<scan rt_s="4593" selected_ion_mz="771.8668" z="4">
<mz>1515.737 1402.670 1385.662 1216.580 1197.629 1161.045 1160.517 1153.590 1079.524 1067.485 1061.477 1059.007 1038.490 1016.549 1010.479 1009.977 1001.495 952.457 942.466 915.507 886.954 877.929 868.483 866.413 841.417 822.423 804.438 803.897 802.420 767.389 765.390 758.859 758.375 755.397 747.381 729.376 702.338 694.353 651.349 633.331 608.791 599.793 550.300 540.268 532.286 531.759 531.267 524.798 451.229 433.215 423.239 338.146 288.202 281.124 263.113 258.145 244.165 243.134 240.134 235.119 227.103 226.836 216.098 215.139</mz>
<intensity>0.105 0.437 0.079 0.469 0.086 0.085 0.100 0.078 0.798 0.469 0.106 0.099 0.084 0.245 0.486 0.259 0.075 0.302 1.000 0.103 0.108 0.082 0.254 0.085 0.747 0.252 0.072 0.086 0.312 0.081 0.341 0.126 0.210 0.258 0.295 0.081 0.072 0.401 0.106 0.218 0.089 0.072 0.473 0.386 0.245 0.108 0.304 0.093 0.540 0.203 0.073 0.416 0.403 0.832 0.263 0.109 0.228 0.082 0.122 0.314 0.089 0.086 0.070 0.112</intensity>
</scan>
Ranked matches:
- EHGIITNWDDMEKIWHHTFYNELR	99%
Calculated mass: 3083.4348 Da; Error: +1.1 ppm; Share of listed intensity explained: 64%; Measured neutral mass: 3083.438 Da; Residues whose order the peaks leave open: E1-I5, Y20-E22, L23-R24
Explained peaks: int IT at 215.139, int TN at 216.098, int EK-H2O at 240.134, int EL at 243.134, int EK at 258.145, y(2) at 288.202, y(8)-H2O^2 at 531.267, y(8)-NH3^2 at 531.759, b(5)-H2O at 532.286, y(8)^2 at 540.268, b(5) at 550.300, y(9)-H2O^2 at 599.793, y(9)^2 at 608.791, b(6)-H2O at 633.331, b(6) at 651.349, y(5) at 694.353, b(7)-H2O at 747.381, y(11)^2 at 758.375, b(7) at 765.390, y(12)^2 at 822.423, y(6) at 841.417, y(13)-H2O^2 at 877.929, y(13)^2 at 886.954, y(7) at 942.466, y(14)^2 at 952.457, y(15)^2 at 1009.977, y(15)^2 isotope at 1010.479, y(16)^2 at 1067.485, y(8) at 1079.524, y(17)^2 at 1160.517, y(9) at 1216.580, y(10)-NH3 at 1385.662, y(10) at 1402.670, y(11) at 1515.737

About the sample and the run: The sample derives from Homo sapiens. Recorded for this sample: clinical group: rheumatoid arthritis; material: CD8+ T cells; method: LC-MS/MS Q Exactive. Fragmentation used: HCD.